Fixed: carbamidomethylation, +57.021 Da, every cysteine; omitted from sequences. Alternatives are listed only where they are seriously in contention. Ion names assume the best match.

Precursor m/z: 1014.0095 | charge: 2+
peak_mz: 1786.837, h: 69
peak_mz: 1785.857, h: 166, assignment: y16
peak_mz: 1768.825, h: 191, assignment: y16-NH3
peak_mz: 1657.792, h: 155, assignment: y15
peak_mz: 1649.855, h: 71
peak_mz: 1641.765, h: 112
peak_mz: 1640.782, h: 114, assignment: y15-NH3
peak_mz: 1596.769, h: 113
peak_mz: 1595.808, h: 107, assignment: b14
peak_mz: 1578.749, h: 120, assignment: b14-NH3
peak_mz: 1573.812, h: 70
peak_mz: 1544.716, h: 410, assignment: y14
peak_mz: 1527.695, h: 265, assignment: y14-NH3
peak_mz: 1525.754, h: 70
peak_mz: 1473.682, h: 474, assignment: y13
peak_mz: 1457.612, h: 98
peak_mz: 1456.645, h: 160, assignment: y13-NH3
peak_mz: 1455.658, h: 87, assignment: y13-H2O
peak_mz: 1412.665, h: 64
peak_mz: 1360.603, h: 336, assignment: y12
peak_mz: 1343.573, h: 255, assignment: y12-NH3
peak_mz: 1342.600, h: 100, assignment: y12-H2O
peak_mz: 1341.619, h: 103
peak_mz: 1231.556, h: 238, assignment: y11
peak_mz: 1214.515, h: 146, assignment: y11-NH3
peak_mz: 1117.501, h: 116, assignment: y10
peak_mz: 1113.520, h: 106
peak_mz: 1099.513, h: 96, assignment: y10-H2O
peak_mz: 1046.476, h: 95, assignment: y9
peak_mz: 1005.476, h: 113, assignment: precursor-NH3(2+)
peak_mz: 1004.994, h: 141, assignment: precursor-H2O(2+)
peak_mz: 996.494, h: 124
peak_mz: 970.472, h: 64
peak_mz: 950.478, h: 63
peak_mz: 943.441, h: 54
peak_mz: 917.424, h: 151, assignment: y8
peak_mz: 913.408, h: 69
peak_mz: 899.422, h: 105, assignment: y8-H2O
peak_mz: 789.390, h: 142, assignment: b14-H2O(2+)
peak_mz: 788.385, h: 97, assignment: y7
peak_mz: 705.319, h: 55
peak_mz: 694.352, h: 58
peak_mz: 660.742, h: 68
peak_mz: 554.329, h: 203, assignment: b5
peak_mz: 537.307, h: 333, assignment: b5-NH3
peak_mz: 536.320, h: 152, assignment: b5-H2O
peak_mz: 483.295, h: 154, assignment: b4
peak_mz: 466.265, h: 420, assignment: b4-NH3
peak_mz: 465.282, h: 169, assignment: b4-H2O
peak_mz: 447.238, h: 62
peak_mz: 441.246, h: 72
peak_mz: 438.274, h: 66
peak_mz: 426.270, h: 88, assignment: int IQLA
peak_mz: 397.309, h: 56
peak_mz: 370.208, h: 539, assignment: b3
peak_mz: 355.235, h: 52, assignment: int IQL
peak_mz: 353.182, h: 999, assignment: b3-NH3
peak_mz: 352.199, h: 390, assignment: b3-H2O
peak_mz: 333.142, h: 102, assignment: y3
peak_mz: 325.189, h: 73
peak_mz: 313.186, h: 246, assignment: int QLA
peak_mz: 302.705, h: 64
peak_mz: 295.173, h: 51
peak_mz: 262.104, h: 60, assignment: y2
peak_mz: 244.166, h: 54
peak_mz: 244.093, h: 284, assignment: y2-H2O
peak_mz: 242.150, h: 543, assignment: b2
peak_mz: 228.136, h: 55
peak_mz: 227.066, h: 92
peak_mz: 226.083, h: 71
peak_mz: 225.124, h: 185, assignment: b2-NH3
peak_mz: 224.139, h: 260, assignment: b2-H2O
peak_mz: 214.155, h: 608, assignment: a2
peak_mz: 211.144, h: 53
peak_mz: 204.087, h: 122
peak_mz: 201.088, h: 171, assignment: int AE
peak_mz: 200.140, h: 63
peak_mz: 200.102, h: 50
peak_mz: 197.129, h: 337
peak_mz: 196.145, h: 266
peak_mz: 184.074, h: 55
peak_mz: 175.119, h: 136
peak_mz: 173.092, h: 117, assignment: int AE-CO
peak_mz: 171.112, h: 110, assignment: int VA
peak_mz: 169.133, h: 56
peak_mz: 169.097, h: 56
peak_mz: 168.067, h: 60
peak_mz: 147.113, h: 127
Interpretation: QIQLALENAEERAEVAEN
How sure: secure, 99%
Mods: none; Formula: C84H139N25O33; Monoisotopic mass: 2025.9967 Da; Precursor error: +3.8 ppm; Matched intensity: 75%; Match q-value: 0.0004; Organism: Caenorhabditis elegans; Observed mass: 2026.004 Da; Specificity: one end was not made by the enzyme

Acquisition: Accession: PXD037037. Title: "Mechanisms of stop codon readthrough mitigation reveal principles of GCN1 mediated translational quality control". Organisms in this study: Caenorhabditis elegans and Homo sapiens. Digested with trypsin. MS instrument: Q Exactive HF | fragmentation: HCD.